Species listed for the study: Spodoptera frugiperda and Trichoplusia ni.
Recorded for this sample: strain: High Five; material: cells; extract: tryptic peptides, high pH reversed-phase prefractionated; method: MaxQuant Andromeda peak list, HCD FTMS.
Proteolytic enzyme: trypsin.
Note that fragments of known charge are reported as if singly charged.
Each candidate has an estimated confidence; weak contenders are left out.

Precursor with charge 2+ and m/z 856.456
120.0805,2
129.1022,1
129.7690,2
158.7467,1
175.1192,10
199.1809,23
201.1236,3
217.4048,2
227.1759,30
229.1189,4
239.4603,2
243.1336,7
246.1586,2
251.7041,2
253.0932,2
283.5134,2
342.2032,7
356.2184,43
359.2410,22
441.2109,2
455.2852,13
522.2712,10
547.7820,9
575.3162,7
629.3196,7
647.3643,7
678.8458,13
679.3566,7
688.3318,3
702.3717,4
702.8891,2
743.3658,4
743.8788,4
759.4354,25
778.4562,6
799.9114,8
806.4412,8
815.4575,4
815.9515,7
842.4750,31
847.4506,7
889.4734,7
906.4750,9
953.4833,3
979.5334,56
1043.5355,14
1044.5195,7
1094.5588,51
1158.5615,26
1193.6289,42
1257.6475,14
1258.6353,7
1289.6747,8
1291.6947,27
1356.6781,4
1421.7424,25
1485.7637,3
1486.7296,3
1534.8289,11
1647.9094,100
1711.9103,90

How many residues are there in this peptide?
Peptide length = 15 residues.

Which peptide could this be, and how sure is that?
LLEVVDHM[Oxidation]LATDIAR [99%]

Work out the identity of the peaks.
175.1192: y1 | 199.1809: a2 | 227.1759: b2 | 246.1586: y2 | 342.2032: int(LEV) | 356.2184: b3 | 359.2410: y3 | 455.2852: b4 | 522.2712: y9^2+ | 575.3162: y5 | 629.3196: y11^2+ | 678.8458: y12^2+ | 743.3658: y13^2+ | 759.4354: y7 | 799.9114: y14^2+ | 806.4412: b7 | 842.4750: y8-64 | 847.4506: parent-18^2+ | 906.4750: y8 | 953.4833: b8 | 979.5334: y9-64 | 1043.5355: y9 | 1094.5588: y10-64 | 1158.5615: y10 | 1193.6289: y11-64 | 1257.6475: y11 | 1289.6747: b12-64 | 1356.6781: y12 | 1421.7424: y13-64 | 1485.7637: y13 | 1534.8289: y14-64 | 1711.9103: parent

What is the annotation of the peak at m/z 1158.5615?
The peak at m/z 1158.5615 belongs to y10, i.e. the last 10 residues (DHMLATDIAR), charge 1+.

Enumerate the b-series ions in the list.
b2, b3, b4, b7 and b8.

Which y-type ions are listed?
y1, y2, y3, y5, y7, y8, y9, y10, y11, y12, y13 and y14.

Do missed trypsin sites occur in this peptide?
There are none.